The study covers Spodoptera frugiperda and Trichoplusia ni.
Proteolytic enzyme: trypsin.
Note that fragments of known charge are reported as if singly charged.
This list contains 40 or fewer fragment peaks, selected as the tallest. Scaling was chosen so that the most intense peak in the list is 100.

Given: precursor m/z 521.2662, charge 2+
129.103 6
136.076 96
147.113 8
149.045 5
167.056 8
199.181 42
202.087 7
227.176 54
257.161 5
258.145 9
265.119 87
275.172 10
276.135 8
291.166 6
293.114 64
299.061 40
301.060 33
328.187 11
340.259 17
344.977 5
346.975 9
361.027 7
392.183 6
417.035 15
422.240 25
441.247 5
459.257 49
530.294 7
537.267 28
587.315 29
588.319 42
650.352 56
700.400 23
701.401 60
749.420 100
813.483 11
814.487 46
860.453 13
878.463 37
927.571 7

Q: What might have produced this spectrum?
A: YEVLDFQK
Conf.: near certain

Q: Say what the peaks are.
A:
  129.103 y1-H2O
  136.076 immonium Y
  147.113 y1
  257.161 y2-H2O
  258.145 y2-NH3
  265.119 a2
  275.172 y2
  276.135 internal FQ
  293.114 b2
  328.187 internal VLD
  392.183 b3
  422.240 y3
  537.267 y4
  650.352 y5
  749.420 y6
  860.453 y7-H2O
  878.463 y7

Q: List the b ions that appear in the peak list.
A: b2 and b3.

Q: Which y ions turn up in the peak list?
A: y1, y2, y3, y4, y5, y6 and y7.